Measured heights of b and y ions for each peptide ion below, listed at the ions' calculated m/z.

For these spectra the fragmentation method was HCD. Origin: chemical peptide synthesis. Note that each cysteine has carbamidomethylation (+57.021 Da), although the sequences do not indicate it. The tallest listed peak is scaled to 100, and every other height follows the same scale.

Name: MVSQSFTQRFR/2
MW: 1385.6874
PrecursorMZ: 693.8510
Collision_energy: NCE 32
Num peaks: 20
175.119 88 y1
231.116 100 b2
318.148 26 b3
322.187 43 y2
427.735 9 y6²⁺
446.207 6 b4
471.251 14 y7²⁺
478.288 5 y3
533.239 10 b5
535.281 17 y8²⁺
578.797 87 y9²⁺
606.347 6 y4
628.331 39 y10²⁺
707.395 16 y5
854.463 9 y6
941.495 21 y7
1065.515 23 b9
1069.554 6 y8
1156.586 26 y9
1212.583 16 b10

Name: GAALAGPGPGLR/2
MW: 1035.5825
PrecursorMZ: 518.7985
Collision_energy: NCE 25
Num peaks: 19
129.066 3 b2
175.119 2 y1
200.103 38 b3
298.679 3 y6²⁺
313.187 28 b4
327.190 4 y7²⁺
362.709 4 y8²⁺
384.224 31 b5
419.251 15 y9²⁺
441.246 16 b6
442.277 4 y4
454.769 9 y10²⁺
499.299 2 y5
595.320 1 b8
596.352 51 y6
653.373 100 y7
724.410 73 y8
837.494 6 y9
908.531 2 y10

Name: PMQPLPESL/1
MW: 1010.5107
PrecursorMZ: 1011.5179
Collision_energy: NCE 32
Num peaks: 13
219.134 3 y2
229.101 20 b2
348.177 2 y3
357.159 100 b3
445.229 100 y4
454.212 35 b4
558.313 7 y5
567.296 32 b5
655.366 34 y6
664.349 2 b6
783.425 3 y7
793.391 3 b7
880.423 1 b8

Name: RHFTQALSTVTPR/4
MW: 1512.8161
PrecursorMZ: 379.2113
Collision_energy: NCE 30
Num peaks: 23
136.589 3 y2²⁺
147.587 2 b2²⁺
175.119 45 y1
187.113 2 y3²⁺
221.121 3 b3²⁺
271.645 8 b4²⁺
272.172 71 y2
294.167 22 b2
314.503 4 b8³⁺
335.675 100 b5²⁺
371.193 100 b6²⁺
373.219 91 y3
427.735 8 b7²⁺
441.236 10 b3
453.246 2 y12³⁺
471.251 5 b8²⁺
472.288 41 y4
542.283 18 b4
573.336 13 y5
660.367 15 y6
670.342 29 b5
741.379 55 b6
854.463 12 b7

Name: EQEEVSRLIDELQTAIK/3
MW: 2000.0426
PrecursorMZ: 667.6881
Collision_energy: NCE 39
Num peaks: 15
147.113 100 y1
258.108 27 b2
260.197 59 y2
331.234 28 y3
432.282 37 y4
560.340 23 y5
650.385 10 y11²⁺
673.424 15 y6
693.901 32 y12²⁺
743.435 18 y13²⁺
802.467 17 y7
807.957 8 y14²⁺
872.478 20 y15²⁺
917.494 37 y8
1030.578 6 y9

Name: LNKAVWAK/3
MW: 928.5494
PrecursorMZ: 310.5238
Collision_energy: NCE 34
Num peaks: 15
147.113 99 y1
218.150 100 y2
228.134 17 b2
351.719 5 y6²⁺
356.229 6 b3
356.711 18 b6²⁺
392.229 10 b7²⁺
404.229 74 y3
408.740 2 y7²⁺
427.266 24 b4
503.298 27 y4
526.335 2 b5
574.335 47 y5
702.430 5 y6
712.414 4 b6

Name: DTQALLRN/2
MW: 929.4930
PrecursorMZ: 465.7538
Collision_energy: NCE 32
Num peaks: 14
133.061 15 y1
217.082 22 b2
258.169 5 y4²⁺
289.162 33 y2
345.140 14 b3
357.716 2 y6²⁺
399.727 3 b7²⁺
402.246 56 y3
416.178 18 b4
515.330 62 y4
529.262 2 b5
586.367 100 y5
714.426 40 y6
798.447 3 b7

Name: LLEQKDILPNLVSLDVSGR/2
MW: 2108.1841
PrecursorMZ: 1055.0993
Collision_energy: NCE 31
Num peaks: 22
175.119 3 y1
227.175 12 b2
319.172 7 y3
356.218 7 b3
418.241 19 y4
484.277 10 b4
533.268 5 y5
612.372 5 b5
727.398 30 b6
733.384 19 y7
813.465 9 y15²⁺
832.452 7 y8
840.483 24 b7
877.494 3 y16²⁺
942.015 6 y17²⁺
945.536 3 y9
953.567 30 b8
1156.632 100 y11
1269.716 30 y12
1382.800 10 y13
1497.827 19 y14
1625.922 3 y15